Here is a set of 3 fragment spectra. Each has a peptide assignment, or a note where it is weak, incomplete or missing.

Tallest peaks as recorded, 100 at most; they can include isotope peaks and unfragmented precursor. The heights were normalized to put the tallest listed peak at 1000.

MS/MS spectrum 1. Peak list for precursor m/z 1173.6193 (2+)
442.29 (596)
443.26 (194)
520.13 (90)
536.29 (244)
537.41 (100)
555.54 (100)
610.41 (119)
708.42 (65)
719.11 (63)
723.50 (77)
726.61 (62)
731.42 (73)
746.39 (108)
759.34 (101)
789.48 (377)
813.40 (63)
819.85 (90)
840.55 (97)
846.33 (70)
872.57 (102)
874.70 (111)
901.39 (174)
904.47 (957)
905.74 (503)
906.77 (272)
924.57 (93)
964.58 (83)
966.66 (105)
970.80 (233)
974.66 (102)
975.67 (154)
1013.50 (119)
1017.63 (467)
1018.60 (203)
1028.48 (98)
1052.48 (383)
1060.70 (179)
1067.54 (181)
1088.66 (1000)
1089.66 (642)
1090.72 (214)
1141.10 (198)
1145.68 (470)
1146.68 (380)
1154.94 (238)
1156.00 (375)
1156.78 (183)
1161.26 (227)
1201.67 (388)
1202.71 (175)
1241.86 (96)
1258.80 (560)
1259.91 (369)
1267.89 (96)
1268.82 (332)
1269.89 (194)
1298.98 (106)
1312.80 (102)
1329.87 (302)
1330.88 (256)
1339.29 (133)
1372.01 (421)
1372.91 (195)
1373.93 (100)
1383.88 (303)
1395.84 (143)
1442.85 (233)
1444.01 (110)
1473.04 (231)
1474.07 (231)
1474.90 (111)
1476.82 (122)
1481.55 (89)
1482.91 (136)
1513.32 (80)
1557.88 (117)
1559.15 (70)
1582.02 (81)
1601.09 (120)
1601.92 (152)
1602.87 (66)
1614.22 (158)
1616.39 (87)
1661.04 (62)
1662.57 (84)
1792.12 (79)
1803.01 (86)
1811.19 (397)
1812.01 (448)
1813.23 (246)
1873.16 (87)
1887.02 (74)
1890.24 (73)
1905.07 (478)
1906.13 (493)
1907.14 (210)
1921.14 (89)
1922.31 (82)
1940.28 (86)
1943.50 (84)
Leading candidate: [+57.0215]-SVYEPLQTGLIAIDSM[+15.9949]IPIGR
Reliability: likely
Fragment matches: 1088.66 is y10; 904.47 is y8; 1089.66 is y10 iso1; 442.29 is y4; 1258.80 is b11; 1906.13 is b17 iso1; 1905.07 is b17; 1145.68 is b10; 1017.63 is y9; 1812.01 is y17 iso1; 1372.01 is y13; 1811.19 is y17; 1201.67 is y11; 1052.48 is y19(2+); 1146.68 is b10 iso1; 789.48 is y7; 1259.91 is b11 iso1; 1329.87 is b12; 1330.88 is b12 iso1; 536.29 is b4; 970.80 is y18(2+); 1442.85 is b13; 1474.07 is y14 iso1; 1473.04 is y14; 1018.60 is y9 iso1; 1372.91 is y13 iso1; 443.26 is y4 iso1; 1202.71 is y11 iso1; 975.67 is b8; 1601.09 is y15; 1557.88 is b14; 874.70 is b7; 1444.01 is b13 iso1; 746.39 is b6; 1312.80 is b12-17; 555.54 is y5; 1241.86 is b11-17; 1940.28 is y18; 1792.12 is b16; 1887.02 is b17-18; 846.33 is a7

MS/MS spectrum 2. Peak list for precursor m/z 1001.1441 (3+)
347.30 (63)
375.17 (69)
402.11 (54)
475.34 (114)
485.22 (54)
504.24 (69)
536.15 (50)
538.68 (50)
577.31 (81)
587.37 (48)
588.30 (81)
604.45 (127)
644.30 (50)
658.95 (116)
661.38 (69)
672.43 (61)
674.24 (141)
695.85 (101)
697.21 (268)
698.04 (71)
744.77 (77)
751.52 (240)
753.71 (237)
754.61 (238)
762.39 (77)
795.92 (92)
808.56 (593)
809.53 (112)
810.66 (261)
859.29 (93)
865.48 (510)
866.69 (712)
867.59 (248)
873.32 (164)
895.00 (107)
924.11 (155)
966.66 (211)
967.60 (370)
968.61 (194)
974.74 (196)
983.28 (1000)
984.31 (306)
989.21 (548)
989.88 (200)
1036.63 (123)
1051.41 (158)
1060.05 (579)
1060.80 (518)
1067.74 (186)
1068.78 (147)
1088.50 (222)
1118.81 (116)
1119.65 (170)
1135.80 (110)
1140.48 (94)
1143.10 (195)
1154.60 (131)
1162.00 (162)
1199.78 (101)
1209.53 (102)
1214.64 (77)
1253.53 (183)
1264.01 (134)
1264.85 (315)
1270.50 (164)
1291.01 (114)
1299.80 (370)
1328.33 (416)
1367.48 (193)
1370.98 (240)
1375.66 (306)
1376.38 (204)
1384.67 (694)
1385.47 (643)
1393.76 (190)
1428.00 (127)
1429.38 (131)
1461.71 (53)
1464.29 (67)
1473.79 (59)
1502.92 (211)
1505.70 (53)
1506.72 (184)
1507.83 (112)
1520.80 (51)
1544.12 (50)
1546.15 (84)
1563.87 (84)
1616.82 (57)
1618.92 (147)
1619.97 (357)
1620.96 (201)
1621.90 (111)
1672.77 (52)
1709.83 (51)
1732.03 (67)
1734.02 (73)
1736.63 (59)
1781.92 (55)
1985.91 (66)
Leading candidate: none found

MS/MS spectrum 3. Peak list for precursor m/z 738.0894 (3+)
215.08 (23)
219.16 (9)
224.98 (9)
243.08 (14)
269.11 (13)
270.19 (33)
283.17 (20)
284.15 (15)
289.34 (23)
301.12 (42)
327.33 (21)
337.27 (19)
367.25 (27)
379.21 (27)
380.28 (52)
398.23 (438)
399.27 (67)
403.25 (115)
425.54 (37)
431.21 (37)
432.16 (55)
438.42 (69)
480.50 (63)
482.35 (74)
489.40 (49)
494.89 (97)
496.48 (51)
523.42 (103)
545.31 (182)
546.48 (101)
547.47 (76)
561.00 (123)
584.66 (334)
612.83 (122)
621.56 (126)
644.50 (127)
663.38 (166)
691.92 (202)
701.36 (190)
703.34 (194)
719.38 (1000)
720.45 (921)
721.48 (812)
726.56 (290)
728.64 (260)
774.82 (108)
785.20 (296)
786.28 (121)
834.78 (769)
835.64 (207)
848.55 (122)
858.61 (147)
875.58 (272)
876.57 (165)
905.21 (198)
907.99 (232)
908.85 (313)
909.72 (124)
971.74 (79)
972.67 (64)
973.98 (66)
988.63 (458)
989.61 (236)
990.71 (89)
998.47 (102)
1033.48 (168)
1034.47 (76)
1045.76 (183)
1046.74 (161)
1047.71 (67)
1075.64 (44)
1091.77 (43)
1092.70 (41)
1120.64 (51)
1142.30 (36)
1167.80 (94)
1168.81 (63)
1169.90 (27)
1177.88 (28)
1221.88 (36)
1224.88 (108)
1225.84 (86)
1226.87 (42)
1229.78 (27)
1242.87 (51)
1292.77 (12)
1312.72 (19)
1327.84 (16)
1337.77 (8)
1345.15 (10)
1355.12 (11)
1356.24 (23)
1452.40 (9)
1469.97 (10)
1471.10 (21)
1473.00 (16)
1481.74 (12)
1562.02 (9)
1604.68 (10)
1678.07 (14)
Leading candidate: unidentified

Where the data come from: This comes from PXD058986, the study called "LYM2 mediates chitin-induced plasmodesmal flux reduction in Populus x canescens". The origin of the sample is Populus tremula x Populus alba. Leaf extract chitin magnetic-bead pull-down, SDS-PAGE, excised gel region in-gel trypsin digest, C18 stage tip; nanoLC on Acclaim PepMap RSLC, Orbitrap Velos Pro, data-dependent top15 CID in ion trap (MaxQuant peak lists). Digestion was done with trypsin. The peptides were measured on LTQ Orbitrap Velos. Expect fragment mass errors of up to 0.5 m/z.